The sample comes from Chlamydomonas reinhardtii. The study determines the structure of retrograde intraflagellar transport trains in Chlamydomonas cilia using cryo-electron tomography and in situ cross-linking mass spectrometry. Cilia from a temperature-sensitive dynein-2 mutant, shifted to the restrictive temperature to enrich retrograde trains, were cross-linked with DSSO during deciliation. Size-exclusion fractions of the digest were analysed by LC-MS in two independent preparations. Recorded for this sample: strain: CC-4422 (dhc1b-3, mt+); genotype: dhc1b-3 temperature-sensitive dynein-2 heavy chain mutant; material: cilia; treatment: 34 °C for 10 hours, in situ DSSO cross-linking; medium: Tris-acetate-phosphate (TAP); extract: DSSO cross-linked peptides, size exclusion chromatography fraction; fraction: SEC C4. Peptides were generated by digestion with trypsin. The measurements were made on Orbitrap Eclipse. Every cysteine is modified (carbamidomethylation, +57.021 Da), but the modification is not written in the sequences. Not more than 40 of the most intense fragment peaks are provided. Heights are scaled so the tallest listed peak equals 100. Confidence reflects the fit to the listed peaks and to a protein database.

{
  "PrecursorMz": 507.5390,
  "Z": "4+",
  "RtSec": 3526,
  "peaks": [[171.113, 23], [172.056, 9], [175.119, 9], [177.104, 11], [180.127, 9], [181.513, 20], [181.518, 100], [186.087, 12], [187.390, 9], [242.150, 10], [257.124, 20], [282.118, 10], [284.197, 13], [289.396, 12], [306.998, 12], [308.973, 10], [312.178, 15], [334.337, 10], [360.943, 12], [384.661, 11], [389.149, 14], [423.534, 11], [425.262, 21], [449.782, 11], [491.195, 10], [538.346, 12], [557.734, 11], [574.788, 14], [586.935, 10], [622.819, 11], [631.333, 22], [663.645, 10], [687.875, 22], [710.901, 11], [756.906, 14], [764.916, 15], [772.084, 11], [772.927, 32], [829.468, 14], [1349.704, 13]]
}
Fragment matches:
b2 171.113
y1 175.119
GAG internal 186.087
b3 242.150
GAGA internal 257.124
IGL internal 284.197
y2 312.178
y3 425.262
y4 538.346
y9²⁺ 574.788
y10-NH3²⁺ 622.819
y10²⁺ 631.333
y11²⁺ 687.875
y13²⁺ 772.927
y14²⁺ 829.468
Best candidate: LGAGAIGLLLNHNNMLLHR
P(correct): 99%
Other contenders: none close
Mods: none; Intensity explained: 40%; Bond coverage: 11 of 18; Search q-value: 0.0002; Source protein: EF-hand domain-containing protein (CHLRE_01g036150v5, A0A2K3E723)